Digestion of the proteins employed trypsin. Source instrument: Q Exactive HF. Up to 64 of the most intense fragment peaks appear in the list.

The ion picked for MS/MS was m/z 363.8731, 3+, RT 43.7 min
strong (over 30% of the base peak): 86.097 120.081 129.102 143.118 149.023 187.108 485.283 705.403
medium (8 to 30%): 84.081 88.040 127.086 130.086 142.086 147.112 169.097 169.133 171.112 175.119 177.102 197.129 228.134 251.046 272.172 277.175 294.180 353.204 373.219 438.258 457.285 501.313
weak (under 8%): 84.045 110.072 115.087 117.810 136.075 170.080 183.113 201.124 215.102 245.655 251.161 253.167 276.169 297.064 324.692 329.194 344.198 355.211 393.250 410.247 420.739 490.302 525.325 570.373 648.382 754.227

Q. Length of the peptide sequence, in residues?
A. Residues: 10.

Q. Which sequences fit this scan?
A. DVGLGFKTPR, probability 99%

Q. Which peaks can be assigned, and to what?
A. y1 (175.12) | y2 (272.17) | y3 (373.22) | y4 (501.31) | y4(2+) (251.16) | y5 (648.38) | y5(2+) (324.69) | y6 (705.40) | y6(2+) (353.20) | y8(2+) (438.26) | b2 (215.10) | y3-H2O (355.21) | y6-H2O(2+) (344.20) | a1 (88.04) | a2 (187.11) | int GL-CO (143.12) | int GL (171.11) | int GLG (228.13) | int FK (276.17) | imm. K-NH3 (84.08) | imm. L/I (86.10) | imm. F (120.08)

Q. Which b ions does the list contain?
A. b2.